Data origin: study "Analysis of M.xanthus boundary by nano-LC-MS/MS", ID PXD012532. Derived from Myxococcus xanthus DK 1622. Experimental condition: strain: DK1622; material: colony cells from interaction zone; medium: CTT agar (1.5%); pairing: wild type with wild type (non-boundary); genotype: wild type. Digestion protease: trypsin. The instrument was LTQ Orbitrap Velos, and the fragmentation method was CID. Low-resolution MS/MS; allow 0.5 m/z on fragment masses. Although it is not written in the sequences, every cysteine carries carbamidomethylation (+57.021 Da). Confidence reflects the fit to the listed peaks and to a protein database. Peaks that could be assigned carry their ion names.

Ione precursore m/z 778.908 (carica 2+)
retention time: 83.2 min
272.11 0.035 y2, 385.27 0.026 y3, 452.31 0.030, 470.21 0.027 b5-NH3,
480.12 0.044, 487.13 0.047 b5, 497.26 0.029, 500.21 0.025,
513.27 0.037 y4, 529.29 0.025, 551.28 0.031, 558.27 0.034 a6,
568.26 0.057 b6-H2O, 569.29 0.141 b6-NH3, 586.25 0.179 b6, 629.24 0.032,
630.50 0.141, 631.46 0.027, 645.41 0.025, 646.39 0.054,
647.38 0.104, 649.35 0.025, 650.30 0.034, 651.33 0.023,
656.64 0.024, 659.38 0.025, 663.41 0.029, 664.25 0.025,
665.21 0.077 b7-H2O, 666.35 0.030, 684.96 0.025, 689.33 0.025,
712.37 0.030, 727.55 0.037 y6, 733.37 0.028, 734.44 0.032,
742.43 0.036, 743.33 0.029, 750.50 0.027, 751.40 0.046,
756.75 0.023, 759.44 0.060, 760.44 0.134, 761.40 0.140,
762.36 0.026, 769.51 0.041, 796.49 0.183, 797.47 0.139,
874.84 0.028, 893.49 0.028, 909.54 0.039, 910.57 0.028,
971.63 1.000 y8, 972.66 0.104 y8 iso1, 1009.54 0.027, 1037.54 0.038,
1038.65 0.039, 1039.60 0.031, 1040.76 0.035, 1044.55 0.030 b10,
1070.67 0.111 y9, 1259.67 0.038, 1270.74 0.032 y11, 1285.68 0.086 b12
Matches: {"NGDAEVPFTLQIPR": "high, 99%"}
PTMs: none
Calculated mass: 1555.7995 Da
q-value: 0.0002
Protein: Lipoprotein (MXAN_6381, Q1CYL8)
Observed mass: 1555.801 Da
Order not shown by the fragments: N1-D3, A4-E5, P7-F8, T9-L10, P13-R14